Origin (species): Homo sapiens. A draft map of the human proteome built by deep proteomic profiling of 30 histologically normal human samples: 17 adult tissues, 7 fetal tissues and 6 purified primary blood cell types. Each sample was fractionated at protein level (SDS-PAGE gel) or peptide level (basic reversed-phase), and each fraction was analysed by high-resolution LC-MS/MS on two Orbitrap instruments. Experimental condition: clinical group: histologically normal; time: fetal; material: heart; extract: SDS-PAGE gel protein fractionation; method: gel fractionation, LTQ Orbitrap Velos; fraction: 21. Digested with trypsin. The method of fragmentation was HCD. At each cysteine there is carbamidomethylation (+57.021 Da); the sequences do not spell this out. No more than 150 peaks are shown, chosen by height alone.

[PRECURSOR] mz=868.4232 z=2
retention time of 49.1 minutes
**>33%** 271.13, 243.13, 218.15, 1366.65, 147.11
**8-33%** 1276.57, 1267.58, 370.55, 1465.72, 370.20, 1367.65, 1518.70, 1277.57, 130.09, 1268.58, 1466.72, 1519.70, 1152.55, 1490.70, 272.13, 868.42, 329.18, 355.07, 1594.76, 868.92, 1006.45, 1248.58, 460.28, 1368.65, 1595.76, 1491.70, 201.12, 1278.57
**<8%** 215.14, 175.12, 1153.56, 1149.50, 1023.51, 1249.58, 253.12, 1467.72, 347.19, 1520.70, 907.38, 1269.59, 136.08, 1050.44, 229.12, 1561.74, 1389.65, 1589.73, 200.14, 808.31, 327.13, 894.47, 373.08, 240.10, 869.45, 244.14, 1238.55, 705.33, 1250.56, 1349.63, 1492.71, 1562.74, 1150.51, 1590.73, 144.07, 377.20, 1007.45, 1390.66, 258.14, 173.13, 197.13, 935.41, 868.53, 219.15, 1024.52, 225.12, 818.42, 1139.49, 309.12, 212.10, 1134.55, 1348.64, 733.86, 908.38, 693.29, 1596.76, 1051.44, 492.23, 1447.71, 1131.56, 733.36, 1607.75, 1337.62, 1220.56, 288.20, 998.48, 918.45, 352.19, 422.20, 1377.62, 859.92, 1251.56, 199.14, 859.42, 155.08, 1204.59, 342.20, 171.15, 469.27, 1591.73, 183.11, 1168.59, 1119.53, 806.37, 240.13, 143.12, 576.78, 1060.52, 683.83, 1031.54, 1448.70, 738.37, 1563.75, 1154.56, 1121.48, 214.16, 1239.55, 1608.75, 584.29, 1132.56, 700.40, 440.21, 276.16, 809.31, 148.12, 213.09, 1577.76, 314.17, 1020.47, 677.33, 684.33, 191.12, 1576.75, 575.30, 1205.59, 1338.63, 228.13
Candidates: {"(+42.01)-VEVVDEERYDIEAK": "near certain, 99%"}
Chemical formula: C75H118N18O29 | Mass error: +0.4 ppm | Explained intensity: 76% | Precursor neutral mass: 1734.832 Da | Order taken from the database: none
Identified fragments:
y1-NH3 130.09
immonium Y 136.08
y1 147.11
y1 iso1 148.12
int VV-CO 171.15
int VV 199.14
y2-H2O 200.14
y2-NH3 201.12
y2 218.15
y2 iso1 219.15
int EV 229.12
a2 243.13
a2 iso1 244.14
b2-H2O 253.12
b2 271.13
b2 iso1 272.13
int VVD 314.17
y3-H2O 329.18
a3 342.20
y3 347.19
b3-H2O 352.19
b3 370.20
y4 460.28
b4 469.27
y5 575.30
y9²⁺ 576.78
b5 584.29
y11²⁺ 683.83
y11²⁺ iso1 684.33
y12²⁺ 733.36
y12²⁺ iso1 733.86
y6 738.37
prec-H2O²⁺ 859.42
prec-H2O²⁺ iso1 859.92
prec²⁺ 868.42
prec²⁺ iso1 868.92
y7 894.47
b8 998.48
y8 1023.51
y8 iso1 1024.52
y9-H2O 1134.55
y9 1152.55
y9 iso1 1153.56
y9 iso2 1154.56
a10 1248.58
a10 iso1 1249.58
y10 1267.58
y10 iso1 1268.58
y10 iso2 1269.59
b10 1276.57
b10 iso1 1277.57
b10 iso2 1278.57
y11-H2O 1348.64
y11-NH3 1349.63
y11 1366.65
y11 iso1 1367.65
y11 iso2 1368.65
b11 1389.65
b11 iso1 1390.66
y12-H2O 1447.71
y12 1465.72
y12 iso1 1466.72
y12 iso2 1467.72
a12 1490.70
a12 iso1 1491.70
a12 iso2 1492.71
b12 1518.70
b12 iso1 1519.70
b12 iso2 1520.70
a13 1561.74
a13 iso1 1562.74
a13 iso2 1563.75
y13-H2O 1576.75
y13-H2O iso1 1577.76
b13 1589.73
b13 iso1 1590.73
b13 iso2 1591.73
y13 1594.76
y13 iso1 1595.76
y13 iso2 1596.76